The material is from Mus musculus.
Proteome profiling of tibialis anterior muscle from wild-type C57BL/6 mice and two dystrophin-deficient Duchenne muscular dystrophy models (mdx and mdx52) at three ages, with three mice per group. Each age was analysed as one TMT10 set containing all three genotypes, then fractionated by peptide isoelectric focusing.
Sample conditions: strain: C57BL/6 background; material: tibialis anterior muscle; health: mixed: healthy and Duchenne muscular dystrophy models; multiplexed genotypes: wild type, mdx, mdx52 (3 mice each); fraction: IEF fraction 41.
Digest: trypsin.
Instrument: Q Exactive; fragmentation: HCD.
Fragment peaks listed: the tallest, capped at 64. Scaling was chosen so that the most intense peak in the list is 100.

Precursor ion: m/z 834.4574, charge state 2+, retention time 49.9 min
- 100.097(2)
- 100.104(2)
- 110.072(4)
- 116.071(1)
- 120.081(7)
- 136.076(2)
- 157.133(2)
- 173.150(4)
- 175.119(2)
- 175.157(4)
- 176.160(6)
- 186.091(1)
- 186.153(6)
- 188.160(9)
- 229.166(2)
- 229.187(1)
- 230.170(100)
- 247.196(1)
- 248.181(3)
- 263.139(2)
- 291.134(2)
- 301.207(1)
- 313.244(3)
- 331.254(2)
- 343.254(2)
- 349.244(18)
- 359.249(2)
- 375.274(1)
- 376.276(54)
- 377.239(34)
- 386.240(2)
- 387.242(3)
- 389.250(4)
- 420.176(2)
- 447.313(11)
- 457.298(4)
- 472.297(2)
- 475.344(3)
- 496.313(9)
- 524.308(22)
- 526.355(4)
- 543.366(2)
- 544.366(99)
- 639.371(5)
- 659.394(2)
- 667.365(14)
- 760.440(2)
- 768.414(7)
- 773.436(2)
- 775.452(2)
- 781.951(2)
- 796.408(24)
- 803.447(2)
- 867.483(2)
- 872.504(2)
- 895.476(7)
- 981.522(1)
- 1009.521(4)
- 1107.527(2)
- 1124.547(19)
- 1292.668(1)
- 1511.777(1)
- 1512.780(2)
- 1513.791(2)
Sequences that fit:
  (tmt)-FFE(me)EVNDPAK(tmt) 90%
Mass error: +1.8 ppm
Explained intensity: 83%
Bond coverage: 9 of 9
Source protein: Very long-chain specific acyl-CoA dehydrogenase, mitochondrial (Acadvl, P50544)
Organism: Mus musculus
Measured neutral mass: 1666.900 Da
Residues the ladder does not order: none
Identified fragments:
y1: 376.276
y2: 447.313
y3: 544.366
y4: 659.394
y5: 773.436
y6: 872.504
b1: 377.239
b2: 524.308
b3: 667.365
b4: 796.408
b5: 895.476
b6: 1009.521
b7: 1124.547
y1-NH3: 359.249
y3-H2O: 526.355
b7-NH3: 1107.527
a1: 349.244
a2: 496.313
a3: 639.371
a4: 768.414
a5: 867.483
a6: 981.522
int(FE(me)-CO): 263.139
int(FE(me)): 291.134
int(FE(me)E): 420.176
imm(F): 120.081
cleaved tag: 230.170